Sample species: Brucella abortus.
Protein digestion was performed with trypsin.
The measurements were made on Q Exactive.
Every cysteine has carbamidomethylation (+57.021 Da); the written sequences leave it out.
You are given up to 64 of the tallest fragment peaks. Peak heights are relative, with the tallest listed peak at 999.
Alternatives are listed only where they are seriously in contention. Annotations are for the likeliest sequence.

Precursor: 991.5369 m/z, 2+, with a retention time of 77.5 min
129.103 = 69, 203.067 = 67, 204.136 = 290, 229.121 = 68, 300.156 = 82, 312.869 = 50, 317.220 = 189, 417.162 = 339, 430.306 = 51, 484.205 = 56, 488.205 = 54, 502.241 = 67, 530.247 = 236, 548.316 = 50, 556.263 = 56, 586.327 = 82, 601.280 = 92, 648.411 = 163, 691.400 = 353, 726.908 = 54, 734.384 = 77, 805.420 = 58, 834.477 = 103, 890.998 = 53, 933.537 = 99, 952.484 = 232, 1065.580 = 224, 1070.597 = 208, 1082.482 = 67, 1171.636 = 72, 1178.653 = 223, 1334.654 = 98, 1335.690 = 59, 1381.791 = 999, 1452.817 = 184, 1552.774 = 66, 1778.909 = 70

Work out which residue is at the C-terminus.
Lysine, symbol K.

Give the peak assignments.
- 129.103: y1-18
- 203.067: b2
- 204.136: y2
- 229.121: internal-DL
- 300.156: internal-DLA
- 317.220: y3
- 417.162: b4
- 430.306: y4
- 530.247: b5
- 548.316: internal-PLTHV
- 586.327: y11^2
- 601.280: b6
- 648.411: y6
- 691.400: y13^2
- 726.908: y14^2
- 834.477: y8
- 933.537: y9
- 1070.597: y10
- 1171.636: y11
- 1334.654: b13
- 1381.791: y13
- 1452.817: y14
- 1552.774: b15
- 1778.909: b17

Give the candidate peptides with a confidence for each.
SDVDLAPLTHVADAFLLGK
Estimated confidence: 99%
Also possible: none

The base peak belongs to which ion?
Assignment for m/z 1381.791: y13, i.e. the last 13 residues (PLTHVADAFLLGK), charge 1+.

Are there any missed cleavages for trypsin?
No.

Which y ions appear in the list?
y2, y3, y4, y6, y8, y9, y10, y11, y13 and y14.